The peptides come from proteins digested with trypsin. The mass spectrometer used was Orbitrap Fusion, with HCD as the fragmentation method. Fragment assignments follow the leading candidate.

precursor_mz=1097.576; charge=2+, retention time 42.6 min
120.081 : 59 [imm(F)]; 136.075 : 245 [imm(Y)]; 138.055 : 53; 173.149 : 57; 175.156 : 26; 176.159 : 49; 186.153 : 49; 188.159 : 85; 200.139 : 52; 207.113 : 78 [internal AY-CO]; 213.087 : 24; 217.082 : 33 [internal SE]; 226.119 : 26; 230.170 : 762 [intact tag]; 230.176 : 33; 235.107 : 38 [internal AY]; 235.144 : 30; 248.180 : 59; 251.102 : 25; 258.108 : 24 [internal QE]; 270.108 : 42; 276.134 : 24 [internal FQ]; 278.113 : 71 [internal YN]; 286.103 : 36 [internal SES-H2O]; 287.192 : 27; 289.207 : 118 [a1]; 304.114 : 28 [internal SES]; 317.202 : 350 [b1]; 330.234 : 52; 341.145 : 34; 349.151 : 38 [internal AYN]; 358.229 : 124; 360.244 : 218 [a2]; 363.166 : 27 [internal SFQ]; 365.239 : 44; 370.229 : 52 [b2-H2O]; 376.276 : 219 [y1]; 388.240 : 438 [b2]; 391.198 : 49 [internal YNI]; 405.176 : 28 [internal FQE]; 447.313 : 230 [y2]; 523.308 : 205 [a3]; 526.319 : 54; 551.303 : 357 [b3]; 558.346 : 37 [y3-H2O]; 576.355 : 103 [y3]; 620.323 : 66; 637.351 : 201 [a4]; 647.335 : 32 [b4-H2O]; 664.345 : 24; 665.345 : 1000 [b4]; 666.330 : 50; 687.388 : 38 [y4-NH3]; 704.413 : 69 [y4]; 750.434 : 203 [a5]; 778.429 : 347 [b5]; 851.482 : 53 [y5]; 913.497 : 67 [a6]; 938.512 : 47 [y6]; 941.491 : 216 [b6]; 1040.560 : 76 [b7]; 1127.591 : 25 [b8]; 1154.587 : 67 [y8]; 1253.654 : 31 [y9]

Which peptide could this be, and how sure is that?
1. [TMT6plex]-SAYNIYVSESFQEAK[TMT6plex] | 99%

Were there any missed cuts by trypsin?
None present.

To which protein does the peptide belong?
Transcription factor A, mitochondrial (Tfam, Q91ZW1), residues 159 to 173.

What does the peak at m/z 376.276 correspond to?
mz=376.276; ion=y1; description=the last residue (K), charge 1+